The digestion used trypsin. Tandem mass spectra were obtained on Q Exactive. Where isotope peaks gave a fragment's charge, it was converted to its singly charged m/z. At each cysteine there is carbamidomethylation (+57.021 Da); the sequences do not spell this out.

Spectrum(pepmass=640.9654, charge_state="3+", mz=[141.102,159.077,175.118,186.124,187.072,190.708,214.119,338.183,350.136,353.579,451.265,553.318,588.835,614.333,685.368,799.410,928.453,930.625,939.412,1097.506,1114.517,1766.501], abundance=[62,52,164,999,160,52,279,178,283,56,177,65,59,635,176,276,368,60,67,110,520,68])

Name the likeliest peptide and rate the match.
1) NVYADMLGEENAYLYR | 99%

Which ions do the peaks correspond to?
- 159.077: int AD-CO
- 175.118: y1
- 186.124: a2
- 187.072: int AD
- 214.119: b2
- 338.183: y2
- 350.136: int YAD
- 451.265: y3
- 614.333: y4
- 685.368: y5
- 799.410: y6
- 928.453: y7
- 1114.517: y9

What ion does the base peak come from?
The ion observed at m/z 186.124 is a2. It represents the first 2 residues (NV), charge 1+, minus CO.

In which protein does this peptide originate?
Phosphate carrier protein, mitochondrial (F01G4.6, P40614), residues 124 to 139; number of other genes with the same peptide: 1.

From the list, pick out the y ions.
y1, y2, y3, y4, y5, y6, y7 and y9.

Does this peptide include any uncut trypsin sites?
No missed sites.